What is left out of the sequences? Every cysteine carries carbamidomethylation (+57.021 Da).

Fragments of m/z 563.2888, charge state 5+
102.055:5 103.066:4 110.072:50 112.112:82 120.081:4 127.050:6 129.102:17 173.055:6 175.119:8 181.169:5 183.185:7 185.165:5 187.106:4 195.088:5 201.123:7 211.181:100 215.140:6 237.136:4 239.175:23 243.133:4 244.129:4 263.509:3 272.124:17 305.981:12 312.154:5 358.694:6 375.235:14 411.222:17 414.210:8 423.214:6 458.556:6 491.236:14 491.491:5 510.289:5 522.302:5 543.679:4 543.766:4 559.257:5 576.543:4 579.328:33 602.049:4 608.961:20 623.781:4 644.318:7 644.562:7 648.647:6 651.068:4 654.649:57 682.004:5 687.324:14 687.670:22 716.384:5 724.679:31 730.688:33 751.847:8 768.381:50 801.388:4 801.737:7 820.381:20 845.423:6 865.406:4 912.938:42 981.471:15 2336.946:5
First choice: [+26.0157]-VLGDVIEVHGKHEERQDEHGFISR (75%); else none of these (25%)
Annotation:
102.055 5 imm. E
103.066 4 ?
110.072 50 imm. H
112.112 82 ?
120.081 4 imm. F
127.050 6 ?
129.102 17 ?
173.055 6 GD internal
175.119 8 y1
181.169 5 ?
183.185 7 ?
185.165 5 ?
187.106 4 ?
195.088 5 HG internal
201.123 7 IS internal
211.181 100 a2
215.140 6 IE-CO internal
237.136 4 VH internal
239.175 23 b2
243.133 4 IE internal
244.129 4 ?
263.509 3 ?
272.124 17 GDV internal
305.981 12 ?
312.154 5 ?
358.694 6 y6++
375.235 14 y3
411.222 17 b4
414.210 8 y7-H2O++
423.214 6 y7++
458.556 6 y11+++
491.236 14 ?
491.491 5 ?
510.289 5 b5
522.302 5 y4
543.679 4 ?
543.766 4 ?
559.257 5 ?
576.543 4 ?
579.328 33 y5
602.049 4 ?
608.961 20 y15+++
623.781 4 ?
644.318 7 ?
644.562 7 ?
648.647 6 ?
651.068 4 ?
654.649 57 y16+++
682.004 5 ?
687.324 14 y11++
687.670 22 y17+++
716.384 5 y6
724.679 31 ?
730.688 33 y18+++
751.847 8 y12++
768.381 50 y19+++
801.388 4 ?
801.737 7 ?
820.381 20 y13++
845.423 6 y7
865.406 4 ?
912.938 42 y15++
981.471 15 y16++
2336.946 5 ?

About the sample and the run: The sample was prepared from Homo sapiens. Proteolytic enzyme: trypsin. The experiment used Q Exactive HF as its mass spectrometer.